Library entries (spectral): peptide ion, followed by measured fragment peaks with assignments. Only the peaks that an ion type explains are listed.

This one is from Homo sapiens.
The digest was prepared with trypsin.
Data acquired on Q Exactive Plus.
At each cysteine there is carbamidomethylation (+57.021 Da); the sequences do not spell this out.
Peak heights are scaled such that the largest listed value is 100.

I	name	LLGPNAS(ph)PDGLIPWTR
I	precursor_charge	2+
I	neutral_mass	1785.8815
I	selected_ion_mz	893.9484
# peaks
127.086[3] (int. GP-CO)
155.081[2] (int. GP)
175.119[7] (y1)
199.180[6] (a2)
212.102[7] (int. PN)
227.175[2] (b2)
269.124[5] (int. GPN)
276.165[3] (y2)
283.139[3] (int. PNA)
340.160[3] (int. GPNA)
542.272[6] (y4-NH3)
559.298[100] (y4)
597.815[6] (y11-H3PO4^2+)
672.381[12] (y5)
703.363[11] (y13-H3PO4^2+)
731.875[13] (y14-H3PO4^2+)
842.488[27] (y7)
904.451[5] (b10-H3PO4)
957.509[5] (y8)
1054.566[46] (y9)
1123.586[13] (y10-H3PO4)
1130.614[2] (b12-H3PO4)
1194.627[17] (y11-H3PO4)
1308.666[4] (y12-H3PO4)
//
Match confidence: 99%

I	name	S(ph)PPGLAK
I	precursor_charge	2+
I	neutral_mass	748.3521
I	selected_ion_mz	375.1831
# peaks
129.102[30] (y1-H2O)
130.085[10] (y1-NH3)
147.112[18] (y1)
167.081[32] (b2-H3PO4)
218.149[18] (y2)
243.157[7] (y5^2+)
264.133[39] (b3-H3PO4)
268.164[15] (int. PGL)
291.682[20] (y6^2+)
326.193[33] (parent-H3PO4^2+)
331.233[8] (y3)
339.201[15] (int. PGLA)
388.253[27] (y4)
434.238[4] (b5-H3PO4)
485.307[100] (y5)
582.360[8] (y6)
//
Match confidence: 99%